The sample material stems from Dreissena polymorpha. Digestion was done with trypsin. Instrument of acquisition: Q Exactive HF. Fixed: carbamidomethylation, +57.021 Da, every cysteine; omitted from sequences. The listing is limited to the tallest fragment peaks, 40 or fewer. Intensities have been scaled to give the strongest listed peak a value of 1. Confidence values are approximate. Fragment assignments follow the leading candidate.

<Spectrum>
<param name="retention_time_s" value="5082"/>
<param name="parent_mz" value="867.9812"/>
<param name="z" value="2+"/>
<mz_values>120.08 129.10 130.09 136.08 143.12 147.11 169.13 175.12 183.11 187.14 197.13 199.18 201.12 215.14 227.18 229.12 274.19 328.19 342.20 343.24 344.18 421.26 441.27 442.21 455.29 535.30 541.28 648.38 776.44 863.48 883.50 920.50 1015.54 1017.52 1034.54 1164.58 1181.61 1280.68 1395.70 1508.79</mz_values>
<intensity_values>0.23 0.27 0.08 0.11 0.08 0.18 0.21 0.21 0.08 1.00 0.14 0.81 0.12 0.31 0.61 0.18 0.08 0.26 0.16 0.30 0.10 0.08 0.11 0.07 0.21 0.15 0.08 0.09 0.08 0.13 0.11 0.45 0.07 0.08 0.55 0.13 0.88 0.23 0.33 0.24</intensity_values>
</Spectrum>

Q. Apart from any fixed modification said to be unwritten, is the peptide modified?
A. No, there is none to report.

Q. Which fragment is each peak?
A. 120.08 [imm. F], 175.12 [y1], 199.18 [a2], 201.12 [internal LD-CO], 227.18 [b2], 229.12 [internal LD], 274.19 [y2], 328.19 [internal LDV], 342.20 [internal ILD], 421.26 [y3], 441.27 [internal ILDV], 455.29 [b4], 535.30 [y4], 648.38 [y5], 776.44 [y6], 863.48 [y7], 920.50 [y8], 1017.52 [y9-NH3], 1034.54 [y9], 1164.58 [y10-NH3], 1181.61 [y10], 1280.68 [y11], 1395.70 [y12], 1508.79 [y13]

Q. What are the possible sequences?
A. LILDVFNGSQINFVR, probability 99%